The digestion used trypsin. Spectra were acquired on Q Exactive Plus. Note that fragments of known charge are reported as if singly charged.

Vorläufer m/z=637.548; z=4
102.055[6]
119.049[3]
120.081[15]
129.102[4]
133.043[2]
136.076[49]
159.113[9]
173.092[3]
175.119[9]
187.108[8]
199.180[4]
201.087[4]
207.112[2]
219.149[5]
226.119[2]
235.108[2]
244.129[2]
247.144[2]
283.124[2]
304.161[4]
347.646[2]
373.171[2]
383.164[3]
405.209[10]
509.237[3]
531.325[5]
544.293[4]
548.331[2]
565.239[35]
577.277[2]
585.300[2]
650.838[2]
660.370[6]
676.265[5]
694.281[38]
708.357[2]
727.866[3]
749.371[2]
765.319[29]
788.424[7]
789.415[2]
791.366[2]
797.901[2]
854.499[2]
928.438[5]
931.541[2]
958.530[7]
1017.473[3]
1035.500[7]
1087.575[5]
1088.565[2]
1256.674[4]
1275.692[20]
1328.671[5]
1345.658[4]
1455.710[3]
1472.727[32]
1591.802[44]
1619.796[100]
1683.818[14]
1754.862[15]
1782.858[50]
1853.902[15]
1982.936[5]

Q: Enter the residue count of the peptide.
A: Peptide length = 22 residues.

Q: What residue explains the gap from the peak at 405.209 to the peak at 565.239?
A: Gap 160.030: cysteine (C) with carbamidomethylation, residue mass 160.031.

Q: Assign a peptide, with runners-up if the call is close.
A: FVAEQVSHHPPVSGFYAEC(+57.02)TER - 99%

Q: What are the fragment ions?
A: {"imm E": 102.06, "imm F": 120.08, "imm C(cam)": 133.04, "imm Y": 136.08, "int VS-CO": 159.11, "int AE-CO": 173.09, "y1": 175.12, "int VS": 187.11, "int AE": 201.09, "int YA-CO": 207.11, "a2": 219.15, "int VSG-H2O": 226.12, "int YA": 235.11, "int VSG": 244.13, "b2": 247.14, "y4++": 283.12, "y2": 304.16, "y5++": 347.65, "y6++": 383.16, "y3": 405.21, "y4": 565.24, "int PPVSGF": 585.30, "y5-H2O": 676.27, "y5": 694.28, "b13++": 708.36, "b14-H2O++": 727.87, "y6": 765.32, "b9": 1035.50, "b12": 1328.67, "b14-NH3": 1455.71, "b14": 1472.73, "a15": 1591.80, "b15": 1619.80, "a16": 1754.86, "b16": 1782.86, "b17": 1853.90, "b18": 1982.94}

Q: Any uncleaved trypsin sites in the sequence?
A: Missed cleavages: none.

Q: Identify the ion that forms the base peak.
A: The peak at m/z 1619.796 is b15: the first 15 residues (FVAEQVSHHPPVSGF), charge 1+.